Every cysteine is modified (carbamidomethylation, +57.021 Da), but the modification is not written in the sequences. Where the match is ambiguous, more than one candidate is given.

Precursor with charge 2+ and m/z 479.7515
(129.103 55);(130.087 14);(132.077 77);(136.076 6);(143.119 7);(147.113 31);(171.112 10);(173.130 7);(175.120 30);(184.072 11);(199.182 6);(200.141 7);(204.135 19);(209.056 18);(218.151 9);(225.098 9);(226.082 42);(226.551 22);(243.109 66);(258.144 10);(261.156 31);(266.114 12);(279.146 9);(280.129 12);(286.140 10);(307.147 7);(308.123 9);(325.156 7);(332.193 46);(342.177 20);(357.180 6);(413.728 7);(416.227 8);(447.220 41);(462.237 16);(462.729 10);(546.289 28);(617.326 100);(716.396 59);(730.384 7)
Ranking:
1. NQVAVDAGGK | almost certain, 99%
PTMs: none; Calculated mass: 957.4880 Da; Cleavages seen: 8 of 9; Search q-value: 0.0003
Peak annotations:
617.326	y7
243.109	b2
716.396	y8
129.103	y1-H2O
332.193	y4
226.082	b2-NH3
447.220	y5
261.156	y3
147.113	y1
546.289	y6
342.177	b3
204.135	y2
130.087	y1-NH3
286.140	AVD internal
171.112	VA internal
225.098	b2-H2O
413.728	y9-H2O^2
143.119	VA-CO internal
357.180	AVDA internal

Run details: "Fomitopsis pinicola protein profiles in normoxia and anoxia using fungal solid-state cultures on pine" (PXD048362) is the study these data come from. The sample was sourced from Fomitopsis pinicola. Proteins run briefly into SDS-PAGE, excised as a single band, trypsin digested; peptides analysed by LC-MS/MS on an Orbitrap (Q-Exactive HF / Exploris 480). Digestion of the proteins employed trypsin. Data acquired on Orbitrap Exploris 480.